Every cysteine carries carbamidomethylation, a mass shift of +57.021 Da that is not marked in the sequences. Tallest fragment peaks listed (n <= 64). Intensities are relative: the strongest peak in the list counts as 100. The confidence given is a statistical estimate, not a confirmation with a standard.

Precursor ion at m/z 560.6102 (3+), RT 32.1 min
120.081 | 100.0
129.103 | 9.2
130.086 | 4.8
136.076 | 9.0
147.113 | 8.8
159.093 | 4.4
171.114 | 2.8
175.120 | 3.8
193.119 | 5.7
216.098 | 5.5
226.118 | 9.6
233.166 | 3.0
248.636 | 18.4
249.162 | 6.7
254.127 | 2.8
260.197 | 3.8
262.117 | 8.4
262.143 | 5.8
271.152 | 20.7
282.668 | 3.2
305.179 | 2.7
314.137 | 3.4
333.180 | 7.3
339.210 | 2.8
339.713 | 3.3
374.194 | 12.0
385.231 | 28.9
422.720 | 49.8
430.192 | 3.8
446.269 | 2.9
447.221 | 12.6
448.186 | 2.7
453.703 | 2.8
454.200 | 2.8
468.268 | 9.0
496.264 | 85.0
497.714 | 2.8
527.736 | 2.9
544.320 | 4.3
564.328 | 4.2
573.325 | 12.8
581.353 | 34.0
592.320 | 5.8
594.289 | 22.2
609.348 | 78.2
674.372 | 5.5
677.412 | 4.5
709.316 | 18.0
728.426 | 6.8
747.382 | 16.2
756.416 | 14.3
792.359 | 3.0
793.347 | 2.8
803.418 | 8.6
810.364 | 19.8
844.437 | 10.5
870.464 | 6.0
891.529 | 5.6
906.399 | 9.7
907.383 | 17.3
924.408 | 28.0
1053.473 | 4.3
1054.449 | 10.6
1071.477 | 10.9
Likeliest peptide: RNPQIFNTDFNADK, 0.99
Mods: none
Intensity explained: 73%
Cleavages seen: 11 of 13
Taxon: Photorhabdus laumondii
Residues the ladder does not order: R1-N2, P3-Q4
Peak identities: 120.081 imm F | 129.103 y1-H2O | 130.086 y1-NH3 | 147.113 y1 | 216.098 internal NT | 226.118 internal PQ | 248.636 b4^2 | 254.127 b2-NH3 | 262.117 internal FN | 262.143 y2 | 271.152 b2 | 305.179 b5^2 | 333.180 y3 | 430.192 y4-NH3 | 447.221 y4 | 448.186 internal DFNA | 453.703 y8-H2O^2 | 454.200 y8-H2O^2 iso1 | 468.268 a4 | 496.264 b4 | 581.353 a5 | 592.320 b5-NH3 | 594.289 y5 | 609.348 b5 | 709.316 y6 | 728.426 a6 | 756.416 b6 | 792.359 y7-H2O | 810.364 y7 | 870.464 b7 | 906.399 y8-H2O | 907.383 y8-NH3 | 924.408 y8 | 1053.473 y9-H2O | 1054.449 y9-NH3 | 1071.477 y9

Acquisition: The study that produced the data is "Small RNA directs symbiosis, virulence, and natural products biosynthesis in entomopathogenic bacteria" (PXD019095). Organism(s): Photorhabdus laumondii. The enzyme used for digestion was trypsin. Run on Q Exactive.